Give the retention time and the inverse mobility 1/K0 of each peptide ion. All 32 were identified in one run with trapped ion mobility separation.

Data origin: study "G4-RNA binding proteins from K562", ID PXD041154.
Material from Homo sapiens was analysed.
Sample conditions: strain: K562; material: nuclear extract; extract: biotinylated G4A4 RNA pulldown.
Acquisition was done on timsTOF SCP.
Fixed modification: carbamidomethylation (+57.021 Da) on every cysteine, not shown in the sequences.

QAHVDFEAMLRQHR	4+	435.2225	22.7	0.718
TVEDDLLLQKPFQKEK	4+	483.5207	24.4	0.794
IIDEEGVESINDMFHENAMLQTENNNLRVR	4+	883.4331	36.2	1.050
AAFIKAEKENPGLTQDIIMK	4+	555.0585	23.5	0.837
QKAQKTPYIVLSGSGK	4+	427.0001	15.7	0.775
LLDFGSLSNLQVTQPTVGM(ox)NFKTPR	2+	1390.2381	35.8	1.355
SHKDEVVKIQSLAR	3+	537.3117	14.8	0.847
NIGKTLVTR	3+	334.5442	12.6	0.708
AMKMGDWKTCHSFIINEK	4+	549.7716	22.7	0.835
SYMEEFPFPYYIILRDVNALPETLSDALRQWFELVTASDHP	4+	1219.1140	42.9	1.111
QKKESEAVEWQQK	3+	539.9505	10.8	0.785
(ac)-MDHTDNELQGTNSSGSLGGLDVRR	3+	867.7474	23.9	0.977
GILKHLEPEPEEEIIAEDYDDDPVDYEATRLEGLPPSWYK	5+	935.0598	37.5	1.075
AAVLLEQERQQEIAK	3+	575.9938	17.9	0.822
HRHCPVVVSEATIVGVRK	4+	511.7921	15.1	0.830
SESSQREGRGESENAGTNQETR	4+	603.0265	5.9	0.768
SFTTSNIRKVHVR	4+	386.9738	13.1	0.680
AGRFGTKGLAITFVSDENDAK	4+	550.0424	24.5	0.869
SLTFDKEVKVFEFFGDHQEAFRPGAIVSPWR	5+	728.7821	40.7	0.999
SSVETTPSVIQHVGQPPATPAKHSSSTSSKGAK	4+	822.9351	14.2	1.027
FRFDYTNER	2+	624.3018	20.4	0.925
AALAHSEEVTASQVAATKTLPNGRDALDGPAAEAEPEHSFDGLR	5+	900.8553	25.7	1.095
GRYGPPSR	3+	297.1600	8.3	0.639
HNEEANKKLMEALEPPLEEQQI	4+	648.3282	29.3	0.781
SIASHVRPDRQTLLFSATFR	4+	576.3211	24.9	0.858
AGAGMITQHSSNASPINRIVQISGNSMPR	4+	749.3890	27.8	0.976
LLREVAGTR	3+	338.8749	11.8	0.684
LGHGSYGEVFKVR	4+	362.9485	18.3	0.724
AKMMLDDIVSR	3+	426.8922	24.2	0.741
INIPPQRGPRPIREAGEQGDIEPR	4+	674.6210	16.4	0.947
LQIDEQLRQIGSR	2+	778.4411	24.0	1.050
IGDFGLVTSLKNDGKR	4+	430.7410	24.3	0.763